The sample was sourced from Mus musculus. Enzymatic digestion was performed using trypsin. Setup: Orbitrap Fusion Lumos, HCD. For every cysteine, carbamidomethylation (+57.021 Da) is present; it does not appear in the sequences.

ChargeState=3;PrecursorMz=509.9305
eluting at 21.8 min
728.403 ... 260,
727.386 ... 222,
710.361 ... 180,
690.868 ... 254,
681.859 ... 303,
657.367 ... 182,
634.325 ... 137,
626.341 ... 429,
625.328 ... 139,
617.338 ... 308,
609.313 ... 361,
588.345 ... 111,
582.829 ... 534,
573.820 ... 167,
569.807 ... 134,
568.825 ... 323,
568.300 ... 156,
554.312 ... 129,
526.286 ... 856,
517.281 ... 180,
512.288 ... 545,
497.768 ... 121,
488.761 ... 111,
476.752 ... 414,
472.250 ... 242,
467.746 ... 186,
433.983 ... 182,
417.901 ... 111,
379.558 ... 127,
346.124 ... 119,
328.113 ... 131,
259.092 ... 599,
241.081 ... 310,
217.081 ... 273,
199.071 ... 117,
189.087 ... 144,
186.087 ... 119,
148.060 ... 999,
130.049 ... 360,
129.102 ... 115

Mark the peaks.
148.060 -> y1 +E, 472.250 -> b4, 609.313 -> b5 +H, 710.361 -> b6 +T, 476.752 -> b7^2+ +K(gg), 526.286 -> b8^2+ +V, 582.829 -> b9^2+ +I, 626.341 -> b10^2+ +S, 690.868 -> b11^2+ +E, 130.049 -> y1-H2O, 259.092 -> y2-H2O, 346.124 -> y3-H2O, 467.746 -> b7-H2O^2+, 517.281 -> b8-H2O^2+, 573.820 -> b9-H2O^2+, 617.338 -> b10-H2O^2+, 681.859 -> b11-H2O^2+, 189.087 -> int. SE-CO, 199.071 -> int. SE-H2O, 217.081 -> int. SE

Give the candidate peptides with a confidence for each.
SREVHTK(gg)VISEE (0.99)